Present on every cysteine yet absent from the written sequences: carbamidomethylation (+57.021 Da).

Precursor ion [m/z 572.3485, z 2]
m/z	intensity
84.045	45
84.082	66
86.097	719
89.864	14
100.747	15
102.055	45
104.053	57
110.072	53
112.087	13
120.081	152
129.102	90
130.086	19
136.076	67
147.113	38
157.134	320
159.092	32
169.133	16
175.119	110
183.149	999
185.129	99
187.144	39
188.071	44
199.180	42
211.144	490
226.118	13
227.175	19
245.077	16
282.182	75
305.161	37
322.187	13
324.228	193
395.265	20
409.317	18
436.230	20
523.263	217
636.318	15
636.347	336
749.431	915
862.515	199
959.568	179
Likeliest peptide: ALPILISNFR - 99%
Modified residues: none | Elemental formula: C54H90N14O13 | Precursor error: +1.1 ppm
Peak labels: 86.097 immonium L/I, 112.087 immonium R-NH3, 120.081 immonium F, 157.134 a2, 175.119 y1, 183.149 LP-CO internal, 185.129 b2, 199.180 IL-CO internal, 211.144 LP internal, 227.175 IL internal, 282.182 b3, 305.161 y2-NH3, 322.187 y2, 324.228 LPI internal, 395.265 b4, 436.230 y3, 523.263 y4, 636.347 y5, 749.431 y6, 862.515 y7, 959.568 y8

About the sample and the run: The enzyme used for digestion was trypsin. Measurements were performed with Q Exactive as the instrument.